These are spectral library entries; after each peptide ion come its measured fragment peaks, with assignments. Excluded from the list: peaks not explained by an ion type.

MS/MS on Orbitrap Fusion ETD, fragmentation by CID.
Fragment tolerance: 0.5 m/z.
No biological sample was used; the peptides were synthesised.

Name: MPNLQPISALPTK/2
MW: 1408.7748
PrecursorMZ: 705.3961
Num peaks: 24
325.2 8 b3-H2O
343.2 8 b3
345.2 17 y3
428.3 7 a4
456.3 11 b4
567.3 13 b5-NH3
584.3 34 b5
585.3 6 b5 13C
616.4 7 y6
640.0 32 y12++
696.2 47 precursor-H2O++
826.5 100 y8
827.5 33 y8 13C
937.5 19 y9-NH3
938.5 5 y9-NH3 13C
954.5 24 y9
955.6 9 y9 13C
1048.6 5 b10-NH3
1065.5 12 b10
1066.6 6 b10 13C
1067.6 9 y10
1068.7 5 y10 13C
1181.6 7 y11
1182.6 4 y11 13C
Est. probability: 99%

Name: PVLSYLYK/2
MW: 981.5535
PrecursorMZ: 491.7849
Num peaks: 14
147.1 1 y1
169.1 23 a2
197.2 20 b2
310.2 8 y2 or b3
397.2 1 b4
423.3 1 y3
586.4 3 y4
587.4 1 y4 13C
673.4 22 y5 or b6
786.5 100 y6
787.5 43 y6 13C
836.5 2 b7
885.5 11 y7
886.6 6 y7 13C
Est. probability: 99%

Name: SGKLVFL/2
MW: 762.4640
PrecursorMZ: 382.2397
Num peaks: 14
120.2 5 imm F
132.1 27 y1
273.2 3 b3
279.2 51 y2
316.9 13 b6++
368.4 3 b4-H2O
373.2 21 precursor-H2O++
457.4 4 a5
485.3 55 b5
486.4 18 b5 13C
619.5 5 y5
620.4 2 y5 13C
632.4 100 b6
633.3 37 b6 13C
Est. probability: 98%

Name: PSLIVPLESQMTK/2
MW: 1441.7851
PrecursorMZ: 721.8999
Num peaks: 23
280.2 8 b3-H2O
298.2 8 b3
383.3 9 a4
393.3 2 b4-H2O
411.3 17 b4
412.3 2 b4 13C
482.4 7 a5
492.3 8 b5-H2O
493.3 2 b5-H2O 13C
510.4 31 b5
511.3 6 b5 13C
594.3 3 y5
703.4 3 b7-NH3
712.7 13 precursor-H2O++
849.4 2 b8
933.5 100 y8
934.4 35 y8 13C
1032.5 31 y9
1033.6 12 y9 13C
1145.5 7 y10
1146.5 5 y10 13C
1258.6 3 y11
1259.6 1 y11 13C
Est. probability: 99%

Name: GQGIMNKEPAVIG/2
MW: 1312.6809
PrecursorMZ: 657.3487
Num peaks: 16
288.2 5 y3
356.2 3 b4
456.3 7 y5
469.2 3 b5-H2O
563.3 58 b11++
584.3 3 b6-NH3
585.3 3 y6
620.0 100 b12++ or y12-H2O++
648.1 35 precursor-H2O++
827.5 4 y8
858.4 9 b8
859.5 3 b8 13C
958.5 6 y9
1026.5 6 b10
1125.6 22 b11
1126.6 9 b11 13C
Est. probability: 99%